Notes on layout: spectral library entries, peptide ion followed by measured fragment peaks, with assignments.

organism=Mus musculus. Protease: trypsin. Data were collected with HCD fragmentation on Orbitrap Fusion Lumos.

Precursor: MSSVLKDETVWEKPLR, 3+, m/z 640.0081
828.471 / 10000 [y6]
385.256 / 6870 [y3]
642.393 / 6479 [y5]
513.351 / 6455 [y4]
129.101 / 5483
159.090 / 4856 [immonium W]
1273.656 / 4199 [y10 13C]
1272.652 / 4004 [y10]
701.382 / 3665
288.101 / 3396 [b3-H2O]
757.924 / 3320
894.485 / 2668
191.084 / 2610 [a2]
175.118 / 2274 [y1]
700.880 / 2030 [y11++]
256.129 / 2003 [int SSV-H2O]
927.536 / 1877 [y7]
146.062 / 1859
850.971 / 1827
1028.584 / 1816 [y8]
1401.747 / 1803 [y11 13C]
414.741 / 1771 [y6++]
219.079 / 1735 [b2]
757.422 / 1678 [y12++]
1158.626 / 1598 [y9 13C]
1157.625 / 1488 [y9]
242.186 / 1281 [int LK]
1400.746 / 1252 [y11]
274.139 / 1201 [int SSV]
991.477 / 1194 [b9]
368.229 / 1160 [y3-NH3]
637.338 / 1140 [y10++ 13C]
387.175 / 1118 [b4-H2O]
596.664 / 1093
636.834 / 895 [y10++]
807.453 / 889
890.429 / 882 [b8]
974.461 / 880 [b9-NH3]
306.112 / 877 [b3]
973.468 / 845 [b9-H2O]
270.090 / 816
427.185 / 795
130.064 / 781
573.289 / 780
240.134 / 744
377.185 / 742
187.107 / 740 [int SV]
686.372 / 736
201.068 / 714 [b2-H2O]
555.277 / 697
893.997 / 679 [y15++]
1514.833 / 638
811.448 / 637 [y6-NH3]
346.124 / 590 [int DET]
316.129 / 587 [int WE]
1090.535 / 587 [b10]
359.177 / 580
692.370 / 568 [y11-NH3++]
328.114 / 566 [int DET-H2O]
850.468 / 560 [y14++]
761.382 / 551 [b7]
587.305 / 549
474.222 / 548 [int KDET]
401.175 / 539
Certainty: very high, 99%

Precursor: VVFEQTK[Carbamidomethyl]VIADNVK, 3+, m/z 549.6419
171.149 / 10000 [a2]
724.891 / 6572 [y12++]
120.080 / 4055 [immonium F]
659.372 / 3369 [y6]
758.438 / 3325 [y7]
898.380 / 3059
173.128 / 2971
199.144 / 2891 [b2]
546.289 / 2688 [y5]
1044.592 / 2517 [y9]
147.113 / 2339 [y1]
578.324 / 2332 [b10-NH3++]
790.410 / 2214
129.102 / 2096 [y1-H2O]
233.165 / 2003
943.552 / 1796 [y8]
249.123 / 1719 [int FE-CO]
651.356 / 1630 [y11++]
642.346 / 1591 [y6-NH3]
306.160 / 1547
655.292 / 1486
577.832 / 1393 [b10-H2O++]
360.226 / 1387 [y3]
774.423 / 1381 [y13++]
277.119 / 1354 [int FE]
130.086 / 1266 [y1-NH3]
201.123 / 1091
903.492 / 1044
783.347 / 1038
1089.546 / 1000
1172.656 / 994 [b10]
186.124 / 932
291.166 / 916
475.252 / 903 [b4]
1203.596 / 895
246.182 / 883 [y2]
508.222 / 868
405.178 / 803 [int FEQ]
702.383 / 793
219.150 / 742 [int VF-CO]
1155.631 / 729 [b10-NH3]
716.380 / 709 [y12-NH3++]
136.075 / 697
637.303 / 691
243.135 / 682
261.161 / 652
586.838 / 638 [b10++]
767.380 / 620
175.118 / 609
270.145 / 607
247.144 / 605 [int VF]
728.365 / 583
729.372 / 583
591.311 / 570
522.801 / 557 [y9++]
1302.657 / 555
773.388 / 551
1045.579 / 550
141.102 / 548
641.331 / 516
215.139 / 513
855.506 / 511
415.225 / 509
766.333 / 506
Certainty: high, 90%

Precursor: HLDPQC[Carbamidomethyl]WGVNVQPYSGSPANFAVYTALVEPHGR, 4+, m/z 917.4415
1142.606 / 10000 [y10]
466.259 / 8902 [y4]
1408.748 / 8712
1207.543 / 6326 [b10]
994.432 / 5905 [b8]
817.457 / 5706
1312.715 / 5540 [y12]
704.883 / 5475
1117.065 / 5374 [y21++]
1241.674 / 5208 [y11]
979.543 / 5202 [y9]
1093.505 / 5015 [b9]
694.376 / 4510 [y6]
1741.886 / 4270 [y16]
878.491 / 4154 [y8]
595.303 / 4062 [y5]
807.458 / 3789 [y7]
937.417 / 3697 [b7]
751.340 / 3641 [b6]
653.818 / 3596 [b11++]
1306.602 / 3460 [b11]
1742.922 / 3226
1434.657 / 3089 [b12]
366.183 / 2895 [b3]
178.292 / 2761
1409.723 / 2734
1174.637 / 2714
313.194 / 2699
186.126 / 2696 [int VN-CO]
1459.781 / 2458 [y13]
656.352 / 2411
1242.699 / 2337
591.305 / 2332 [b5]
1311.696 / 2312
136.077 / 2289 [immonium Y]
1573.816 / 2226 [y14]
214.121 / 2141 [int VN]
980.527 / 2052
233.132 / 2047
1108.567 / 1960 [y21-NH3++]
865.374 / 1926
497.725 / 1889 [b8++]
285.194 / 1844
242.152 / 1832
930.576 / 1829
159.093 / 1780 [immonium W]
871.454 / 1769 [y16++]
129.104 / 1758
120.082 / 1718 [immonium F]
492.214 / 1717 [int PYSGS]
705.374 / 1711
454.276 / 1703
130.066 / 1693
1365.727 / 1598
774.358 / 1543
921.426 / 1530
941.468 / 1502
1172.066 / 1441 [y22-H2O++]
825.443 / 1438
660.325 / 1436
348.167 / 1435 [b3-H2O]
455.270 / 1378
223.160 / 1347 [a2]
992.462 / 1332
Certainty: very high, 99%